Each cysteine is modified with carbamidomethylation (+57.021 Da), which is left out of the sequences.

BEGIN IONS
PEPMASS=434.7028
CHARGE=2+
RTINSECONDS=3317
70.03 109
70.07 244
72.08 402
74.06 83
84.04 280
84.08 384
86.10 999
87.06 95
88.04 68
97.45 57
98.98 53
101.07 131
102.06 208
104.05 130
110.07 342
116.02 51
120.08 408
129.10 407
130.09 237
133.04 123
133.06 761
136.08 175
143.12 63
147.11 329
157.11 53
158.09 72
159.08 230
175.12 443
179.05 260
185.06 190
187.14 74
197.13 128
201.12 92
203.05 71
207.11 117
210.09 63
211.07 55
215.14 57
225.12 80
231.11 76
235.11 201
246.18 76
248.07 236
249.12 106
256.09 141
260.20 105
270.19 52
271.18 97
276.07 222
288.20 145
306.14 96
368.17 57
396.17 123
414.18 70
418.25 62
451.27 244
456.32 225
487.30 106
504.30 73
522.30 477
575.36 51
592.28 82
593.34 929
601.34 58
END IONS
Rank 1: DCASFIR (prob. 95%)
Modifications: only the fixed ones | Monoisotopic mass: 867.3909 Da | Precursor error: +0.2 ppm | Matched intensity: 37% | Bond coverage: 4 of 6 | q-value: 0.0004 | Observed mass: 867.391 Da | Order not shown by the fragments: D1-C2, S4-F5
Assigned peaks: 175.12: y_1+ | 288.20: y_2+ | 522.30: y_4+ | 593.34: y_5+ | 276.07: b_2+ | 157.11: y_1-H2O+ | 158.09: y_1-NH3+ | 270.19: y_2-H2O+ | 271.18: y_2-NH3+ | 418.25: y_3-NH3+ | 504.30: y_4-H2O+ | 88.04: a_1+ | 248.07: a_2+ | 306.14: internal ASF | 86.10: immonium L/I | 120.08: immonium F | 133.04: immonium C(cam)

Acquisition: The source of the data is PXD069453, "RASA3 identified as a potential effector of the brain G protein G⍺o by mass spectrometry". Sample species: Mus musculus. Peptides were produced with trypsin as the protease. Data were collected with HCD fragmentation on Q Exactive Plus.